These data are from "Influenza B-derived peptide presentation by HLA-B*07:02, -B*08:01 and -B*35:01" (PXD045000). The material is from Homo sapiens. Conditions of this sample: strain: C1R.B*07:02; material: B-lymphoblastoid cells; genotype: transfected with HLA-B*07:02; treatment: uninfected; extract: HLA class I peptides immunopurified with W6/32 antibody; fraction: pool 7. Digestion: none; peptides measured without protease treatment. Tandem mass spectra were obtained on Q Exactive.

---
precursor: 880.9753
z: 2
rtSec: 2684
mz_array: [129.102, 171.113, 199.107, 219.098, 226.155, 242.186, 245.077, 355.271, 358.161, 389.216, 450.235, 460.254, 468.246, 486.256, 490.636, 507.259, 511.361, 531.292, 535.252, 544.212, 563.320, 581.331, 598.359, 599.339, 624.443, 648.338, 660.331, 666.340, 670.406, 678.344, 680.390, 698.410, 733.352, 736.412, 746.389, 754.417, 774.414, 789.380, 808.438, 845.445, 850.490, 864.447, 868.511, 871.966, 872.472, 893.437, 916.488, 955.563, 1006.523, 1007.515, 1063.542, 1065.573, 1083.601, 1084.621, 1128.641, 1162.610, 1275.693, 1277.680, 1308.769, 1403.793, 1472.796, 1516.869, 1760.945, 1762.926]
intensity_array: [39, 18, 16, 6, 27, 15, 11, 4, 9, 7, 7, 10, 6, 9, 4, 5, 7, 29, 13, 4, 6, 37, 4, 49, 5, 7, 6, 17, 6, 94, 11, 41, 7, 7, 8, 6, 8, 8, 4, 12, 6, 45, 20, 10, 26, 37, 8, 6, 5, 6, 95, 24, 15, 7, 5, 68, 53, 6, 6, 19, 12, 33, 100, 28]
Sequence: EDLKLVGISQPKYAAE
Certainty: 99%
Theoretical neutral mass: 1759.9356 Da
Mass error: +0.2 ppm
Backbone bonds with an ion: 11 of 15
From protein: Receptor-type tyrosine-protein phosphatase eta (PTPRJ, Q12913)
Species: Homo sapiens
Neutral mass: 1759.936 Da
Peak assignments: y(2) 219.098, y(6) 678.344, y(8) 893.437, y(9) 1006.523, y(10) 1063.542, y(11) 1162.610, y(12) 1275.693, y(13) 1403.793, y(14) 1516.869, b(2) 245.077, b(3) 358.161, b(4) 486.256, b(5) 599.339, b(6) 698.410, b(8) 868.511, b(10) 1083.601, b(12) 1308.769, b(13)(2+) 736.412, y(6)-H2O 660.331, y(7)-NH3 789.380, b(4)-H2O 468.246, b(5)-H2O 581.331, b(6)-H2O 680.390, p-H2O(2+) 871.966, p-NH3(2+) 872.472, p 1760.945, GI internal 171.113, PK internal 226.155, LK internal 242.186, LKL internal 355.271, PKY internal 389.216, PKYA internal 460.254, PKYAA internal 531.292